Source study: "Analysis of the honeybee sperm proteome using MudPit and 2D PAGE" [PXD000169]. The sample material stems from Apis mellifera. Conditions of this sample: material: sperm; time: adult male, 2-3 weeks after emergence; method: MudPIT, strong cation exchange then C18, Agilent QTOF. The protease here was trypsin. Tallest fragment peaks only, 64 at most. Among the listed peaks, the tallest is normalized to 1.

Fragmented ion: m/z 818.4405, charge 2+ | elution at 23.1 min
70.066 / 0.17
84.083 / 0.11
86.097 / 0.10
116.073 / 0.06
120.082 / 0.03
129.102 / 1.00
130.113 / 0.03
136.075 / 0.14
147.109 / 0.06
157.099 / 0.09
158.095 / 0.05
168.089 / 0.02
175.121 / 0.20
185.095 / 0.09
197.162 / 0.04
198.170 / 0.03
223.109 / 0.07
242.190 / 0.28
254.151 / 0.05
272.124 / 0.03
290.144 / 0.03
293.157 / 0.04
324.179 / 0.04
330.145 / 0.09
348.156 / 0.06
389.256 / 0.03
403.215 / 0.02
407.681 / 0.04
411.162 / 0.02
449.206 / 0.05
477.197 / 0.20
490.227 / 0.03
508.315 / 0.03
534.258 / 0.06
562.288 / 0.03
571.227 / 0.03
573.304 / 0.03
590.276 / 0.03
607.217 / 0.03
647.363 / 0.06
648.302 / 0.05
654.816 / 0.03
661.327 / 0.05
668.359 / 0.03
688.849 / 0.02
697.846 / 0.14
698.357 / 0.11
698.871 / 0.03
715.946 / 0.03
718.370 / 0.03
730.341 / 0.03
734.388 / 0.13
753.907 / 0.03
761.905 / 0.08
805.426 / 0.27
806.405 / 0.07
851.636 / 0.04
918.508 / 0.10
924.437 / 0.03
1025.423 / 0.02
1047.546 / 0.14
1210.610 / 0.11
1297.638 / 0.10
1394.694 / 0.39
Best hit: LKPSYEIASLMLDR
Probability correct: 99%
Molecular formula: C73H122N18O22S
Calculated mass: 1634.8702 Da
Mass error: -2.3 ppm
From protein: Triokinase/FMN cyclase (413697, A0A7M7R9E1)
Observed mass: 1634.866 Da
Residues the ladder does not order: none
Explained peaks: 175.121 y1 +R, 290.144 y2 +D, 403.215 y3 +L, 534.258 y4 +M, 647.363 y5 +L, 734.388 y6 +S, 805.426 y7 +A, 918.508 y8 +I, 1047.546 y9 +E, 1210.610 y10 +Y, 1297.638 y11 +S, 1394.694 y12 +P, 697.846 y12^2, 761.905 y13^2 +K, 242.190 b2 +LK, 718.370 b6, 158.095 y1-NH3, 688.849 y12-H2O^2, 157.099 internal PS-CO, 185.095 internal PS, 330.145 internal PSY-H2O, 348.156 internal PSY, 477.197 internal PSYE, 590.276 internal PSYEI, 70.066 immonium P, 84.083 immonium K-NH3, 86.097 immonium L/I, 136.075 immonium Y, 698.357 y12^2 iso1